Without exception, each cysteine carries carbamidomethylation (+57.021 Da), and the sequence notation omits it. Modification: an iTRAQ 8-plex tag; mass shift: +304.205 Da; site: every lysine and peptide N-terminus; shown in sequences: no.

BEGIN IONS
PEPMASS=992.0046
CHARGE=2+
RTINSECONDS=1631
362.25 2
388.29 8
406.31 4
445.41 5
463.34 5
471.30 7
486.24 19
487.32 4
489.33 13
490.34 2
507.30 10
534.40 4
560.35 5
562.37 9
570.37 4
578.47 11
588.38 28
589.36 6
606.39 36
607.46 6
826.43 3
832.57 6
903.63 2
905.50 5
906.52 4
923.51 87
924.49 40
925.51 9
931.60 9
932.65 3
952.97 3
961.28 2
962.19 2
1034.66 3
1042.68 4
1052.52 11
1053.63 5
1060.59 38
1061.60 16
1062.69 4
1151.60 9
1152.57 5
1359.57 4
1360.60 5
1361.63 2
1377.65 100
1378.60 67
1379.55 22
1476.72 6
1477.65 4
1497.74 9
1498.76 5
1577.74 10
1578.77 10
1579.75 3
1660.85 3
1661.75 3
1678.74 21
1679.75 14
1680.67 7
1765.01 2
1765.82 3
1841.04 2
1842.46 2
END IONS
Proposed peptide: TTVPEVEPPQDSHSR
Confidence: 99%
Mods: only the fixed ones
Formula: C77[13C]7H135N24[15N]O30
Intensity explained: 79%
Observed mass: 1981.995 Da
Residues the ladder does not order: P4-E5, P9-D11, S12-R15
Assigned peaks: 1377.65 y12, 923.51 y8, 1378.60 y12 isotope, 924.49 y8 isotope, 1060.59 b7, 606.39 b3, 588.38 b3-H2O, 486.24 y4, 1061.60 b7 isotope, 489.33 b2-H2O, 578.47 a3, 1052.52 y9, 507.30 b2, 1577.74 y14, 1578.77 y14 isotope, 931.60 b6, 1497.74 b11, 1151.60 y10, 1476.72 y13, 607.46 b3 isotope, 832.57 b5, 905.50 y8-H2O, 1053.63 y9 isotope, 1498.76 b11 isotope, 1152.57 y10 isotope, 1360.60 y12-NH3, 1477.65 y13 isotope, 1042.68 b7-H2O, 406.31 b1, 1359.57 y12-H2O, 487.32 y4 isotope, 906.52 y8-H2O isotope, 932.65 b6 isotope, 826.43 y7, 1361.63 y12-NH3 isotope, 903.63 a6

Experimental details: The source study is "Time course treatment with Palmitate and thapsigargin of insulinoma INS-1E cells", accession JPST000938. organism=Rattus rattus. Conditions of this sample: material: INS-1E insulinoma cells; strain: INS-1E. enzyme=trypsin. MS instrument: LTQ Orbitrap Velos | fragmentation: CID. Expect fragment mass errors of up to 0.5 m/z.